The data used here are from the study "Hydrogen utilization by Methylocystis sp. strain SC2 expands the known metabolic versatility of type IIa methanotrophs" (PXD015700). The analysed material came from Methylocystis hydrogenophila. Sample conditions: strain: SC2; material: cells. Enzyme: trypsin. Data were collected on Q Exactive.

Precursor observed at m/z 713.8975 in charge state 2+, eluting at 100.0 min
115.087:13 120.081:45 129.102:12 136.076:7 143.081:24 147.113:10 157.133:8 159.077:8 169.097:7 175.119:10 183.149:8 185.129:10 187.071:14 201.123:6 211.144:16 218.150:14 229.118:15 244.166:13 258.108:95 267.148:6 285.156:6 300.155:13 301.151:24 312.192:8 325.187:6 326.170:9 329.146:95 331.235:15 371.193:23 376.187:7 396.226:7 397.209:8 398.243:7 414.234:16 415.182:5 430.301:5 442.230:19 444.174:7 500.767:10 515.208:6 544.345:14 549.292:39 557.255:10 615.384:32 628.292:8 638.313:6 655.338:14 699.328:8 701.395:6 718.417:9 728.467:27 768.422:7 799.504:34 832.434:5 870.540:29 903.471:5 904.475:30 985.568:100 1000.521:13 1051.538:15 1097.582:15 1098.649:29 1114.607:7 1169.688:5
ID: AADAIDAAIANVLAK
Confidence: confident
Formula: C62H107N17O21
Backbone bonds with an ion: 13 of 14
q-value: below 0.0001
Protein match: 3-isopropylmalate dehydrogenase (leuB, A0ABX6EIH5)
Peaks accounted for: {"y10": 985.57, "b4": 329.15, "b3": 258.11, "y8": 799.50, "y6": 615.38, "y9": 870.54, "y11": 1098.65, "y7": 728.47, "a4": 301.15, "b2": 143.08, "internal-ADAI": 371.19, "b5": 442.23, "a5": 414.23, "internal-ID": 229.12, "y3": 331.24, "y2": 218.15, "y5": 544.35, "internal-AD": 187.07, "internal-DAI": 300.16, "a2": 115.09, "y1-H2O": 129.10, "internal-AI": 185.13, "b6": 557.26, "y1": 147.11, "internal-AI-CO": 157.13, "internal-AD-CO": 159.08, "b7": 628.29, "b8": 699.33, "internal-IANV": 398.24, "y2-NH3": 201.12, "internal-ANV": 285.16, "y4": 430.30, "y12": 1169.69, "internal-DAID": 415.18}